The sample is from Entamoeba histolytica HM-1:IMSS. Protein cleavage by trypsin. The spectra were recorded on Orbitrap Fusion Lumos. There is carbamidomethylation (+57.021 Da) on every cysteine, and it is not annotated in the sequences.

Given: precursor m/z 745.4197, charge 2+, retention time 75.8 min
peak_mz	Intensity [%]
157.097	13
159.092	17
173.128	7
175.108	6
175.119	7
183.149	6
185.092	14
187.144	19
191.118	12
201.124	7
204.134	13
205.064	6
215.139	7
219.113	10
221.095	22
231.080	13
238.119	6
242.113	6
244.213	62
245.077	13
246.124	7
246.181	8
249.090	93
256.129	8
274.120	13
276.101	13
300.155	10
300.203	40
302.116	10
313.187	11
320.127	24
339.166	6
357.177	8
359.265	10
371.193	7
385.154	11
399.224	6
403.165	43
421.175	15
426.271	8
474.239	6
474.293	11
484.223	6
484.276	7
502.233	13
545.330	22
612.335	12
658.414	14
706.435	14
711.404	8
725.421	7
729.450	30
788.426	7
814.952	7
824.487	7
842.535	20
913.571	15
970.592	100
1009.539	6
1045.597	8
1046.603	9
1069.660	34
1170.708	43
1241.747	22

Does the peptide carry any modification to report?
Affirmative: oxidation on M1.

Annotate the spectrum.
246.181 y2+; 359.265 y3+; 474.293 y4+; 545.330 y5+; 658.414 y6+; 729.450 y7+; 842.535 y8+; 913.571 y9+; 970.592 y10+; 1069.660 y11+; 1170.708 y12+; 1241.747 y13+; 249.090 b2+; 320.127 b3+; 421.175 b4+; 185.092 b2-CH4SO+; 231.080 b2-H2O+; 256.129 b3-CH4SO+; 302.116 b3-H2O+; 357.177 b4-CH4SO+; 403.165 b4-H2O+; 502.233 b5-H2O+; 221.095 a2+; 157.097 int VG; 173.128 int TV-CO; 201.124 int TV; 300.155 int IAD; 313.187 int GAIA; 371.193 int AIAD; 399.224 int ADLV

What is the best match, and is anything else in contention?
M(ox)TATVGAIAIADLVK (confidence 0.99)

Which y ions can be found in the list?
y2, y3, y4, y5, y6, y7, y8, y9, y10, y11, y12 and y13.